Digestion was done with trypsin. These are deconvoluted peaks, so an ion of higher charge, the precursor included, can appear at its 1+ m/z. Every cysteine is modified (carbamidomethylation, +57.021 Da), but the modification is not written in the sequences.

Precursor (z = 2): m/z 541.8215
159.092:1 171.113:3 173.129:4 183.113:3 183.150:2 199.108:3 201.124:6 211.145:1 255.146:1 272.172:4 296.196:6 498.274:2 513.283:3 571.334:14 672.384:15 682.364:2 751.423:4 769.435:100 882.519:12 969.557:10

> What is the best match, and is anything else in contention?
* LSLPTWLPR [confident]

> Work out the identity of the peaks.
immonium W (159.092), internal PT-CO (171.113), a2 (173.129), b2-H2O (183.113), internal LP-CO (183.150), internal PT (199.108), b2 (201.124), internal LP (211.145), y2-NH3 (255.146), y2 (272.172), b3-H2O (296.196), internal LPTW (498.274), y4 (571.334), y5 (672.384), y6-H2O (751.423), y6 (769.435), y7 (882.519), y8 (969.557)

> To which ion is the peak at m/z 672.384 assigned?
m/z 672.384 represents y5, namely the last 5 residues (TWLPR), charge 1+.

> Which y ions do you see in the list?
y2, y4, y5, y6, y7 and y8.

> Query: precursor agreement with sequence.
Theoretical m/z = 541.8215, thus error = 0.0 ppm.

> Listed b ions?
b2.